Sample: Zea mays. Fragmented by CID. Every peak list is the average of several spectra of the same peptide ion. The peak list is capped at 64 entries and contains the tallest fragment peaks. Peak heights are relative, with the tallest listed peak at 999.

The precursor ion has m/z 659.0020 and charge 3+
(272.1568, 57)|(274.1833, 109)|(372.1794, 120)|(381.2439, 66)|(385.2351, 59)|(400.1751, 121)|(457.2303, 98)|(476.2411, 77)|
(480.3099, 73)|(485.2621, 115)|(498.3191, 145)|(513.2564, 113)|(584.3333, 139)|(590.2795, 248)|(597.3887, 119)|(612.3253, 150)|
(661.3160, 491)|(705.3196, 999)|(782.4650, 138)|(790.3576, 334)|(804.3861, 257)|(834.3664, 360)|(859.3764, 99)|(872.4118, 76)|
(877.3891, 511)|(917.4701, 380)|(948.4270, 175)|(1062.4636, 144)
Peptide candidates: {"ILTAVVQGMNASEANSDVR": "very strong, 99%"}
Formula: C81H139N25O30S
Share of listed intensity explained: 51%
Order not fixed by the main ion series: I1-V5, Q7-G8, S16-D17, V18-R19
Labelled peaks: 877.3891 y8, 661.3160 y6, 790.3576 y7, 590.2795 y5, 948.4270 y9, 498.3191 b5, 1062.4636 y10, 782.4650 b8, 372.1794 y3-NH3, 597.3887 b6, 274.1833 y2, 859.3764 y8-H2O, 476.2411 y4, 480.3099 b5-H2O, 381.2439 b4-H2O, 385.2351 internal LTAV, 272.1568 internal TAV